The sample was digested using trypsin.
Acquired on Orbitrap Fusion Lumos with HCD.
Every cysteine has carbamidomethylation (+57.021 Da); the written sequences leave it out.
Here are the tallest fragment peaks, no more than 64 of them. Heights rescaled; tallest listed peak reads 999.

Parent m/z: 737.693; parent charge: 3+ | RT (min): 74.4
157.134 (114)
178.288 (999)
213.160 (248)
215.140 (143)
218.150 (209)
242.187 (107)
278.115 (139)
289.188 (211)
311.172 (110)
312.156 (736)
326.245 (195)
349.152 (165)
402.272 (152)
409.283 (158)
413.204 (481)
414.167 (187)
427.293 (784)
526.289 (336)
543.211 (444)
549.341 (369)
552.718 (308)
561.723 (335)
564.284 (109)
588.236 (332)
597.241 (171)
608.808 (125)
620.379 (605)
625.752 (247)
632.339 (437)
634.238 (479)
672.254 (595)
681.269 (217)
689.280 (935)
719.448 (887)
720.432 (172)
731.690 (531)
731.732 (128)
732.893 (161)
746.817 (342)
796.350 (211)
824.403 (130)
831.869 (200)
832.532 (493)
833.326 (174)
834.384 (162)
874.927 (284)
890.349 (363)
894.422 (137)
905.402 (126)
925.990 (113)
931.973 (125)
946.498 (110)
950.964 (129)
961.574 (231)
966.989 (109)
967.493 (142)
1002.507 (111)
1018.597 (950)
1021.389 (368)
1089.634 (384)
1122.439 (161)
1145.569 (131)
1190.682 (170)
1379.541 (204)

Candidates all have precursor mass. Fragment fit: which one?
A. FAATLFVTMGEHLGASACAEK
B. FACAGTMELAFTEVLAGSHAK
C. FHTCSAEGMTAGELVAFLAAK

C.

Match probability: 0.99
Peak assignments:
y10: 1018.597
y7: 719.448
y6: 620.379
p-H2O³⁺: 731.690
y8: 832.532
y11: 1089.634
y5: 549.341
b9: 1021.389
b8: 890.349
b14²⁺: 746.817
b10²⁺: 561.723
b11-H2O²⁺: 588.236
b10-H2O²⁺: 552.718
internal LV: 213.160
b12²⁺: 625.752
y9: 961.574
b13-H2O²⁺: 681.269
y3: 289.188
b15²⁺: 796.350
y2: 218.150
b13: 1379.541
b16²⁺: 831.869
b7: 833.326
b11²⁺: 597.241
y12: 1190.682
b10: 1122.439
y4: 402.272
b17²⁺: 905.402